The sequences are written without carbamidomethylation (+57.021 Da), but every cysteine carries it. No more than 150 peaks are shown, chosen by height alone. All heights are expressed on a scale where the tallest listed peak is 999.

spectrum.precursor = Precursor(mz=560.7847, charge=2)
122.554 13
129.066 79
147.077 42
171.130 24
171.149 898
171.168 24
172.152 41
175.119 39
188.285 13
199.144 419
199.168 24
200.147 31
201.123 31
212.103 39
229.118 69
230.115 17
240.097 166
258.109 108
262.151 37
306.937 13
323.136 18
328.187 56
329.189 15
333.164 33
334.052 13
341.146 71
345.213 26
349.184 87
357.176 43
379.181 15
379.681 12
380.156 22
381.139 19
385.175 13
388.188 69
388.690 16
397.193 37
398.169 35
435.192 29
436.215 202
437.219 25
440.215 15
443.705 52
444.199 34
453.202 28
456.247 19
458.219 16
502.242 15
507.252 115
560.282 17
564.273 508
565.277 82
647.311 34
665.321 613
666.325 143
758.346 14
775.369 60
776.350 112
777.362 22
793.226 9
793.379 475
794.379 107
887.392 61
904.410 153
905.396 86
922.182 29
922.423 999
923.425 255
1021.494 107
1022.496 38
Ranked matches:
1. VVEQTGASSSR: confident
Molecular formula: C44H77N15O19
Error: +2.5 ppm
Bonds covered: 10 of 10
Source protein: Chitin-binding type-2 domain-containing protein (RvY_00840-1, A0A1D1UE66)
Organism: Ramazzottius varieornatus
Measured neutral mass: 1119.555 Da
Order not fixed by the main ion series: none
Labelled peaks: 129.07 int GA | 171.15 a2 | 172.15 a2 isotope | 175.12 y1 | 199.14 b2 | 200.15 b2 isotope | 201.12 int VE-CO | 212.10 int QT-H2O | 229.12 int VE | 230.12 int QT | 240.10 int EQ-H2O | 258.11 int EQ | 262.15 y2 | 328.19 b3 | 329.19 b3 isotope | 333.16 y7++ | 349.18 y3 | 357.18 int VEQ | 388.19 y8-H2O++ | 388.69 y8-H2O++ isotope | 397.19 y8++ | 436.22 y4 | 437.22 y4 isotope | 453.20 y9-NH3++ | 456.25 b4 | 502.24 y10-H2O++ | 507.25 y5 | 564.27 y6 | 565.28 y6 isotope | 647.31 y7-H2O | 665.32 y7 | 666.33 y7 isotope | 775.37 y8-H2O | 776.35 y8-NH3 | 793.38 y8 | 794.38 y8 isotope | 904.41 y9-H2O | 905.40 y9-NH3 | 922.42 y9 | 923.43 y9 isotope | 1021.49 y10 | 1022.50 y10 isotope

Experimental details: The study covers Ramazzottius varieornatus and Hypsibius exemplaris. Experimental condition: material: storage cells; treatment: starved 48 h. Enzyme: trypsin. Data were collected with HCD fragmentation on Orbitrap Exploris 480.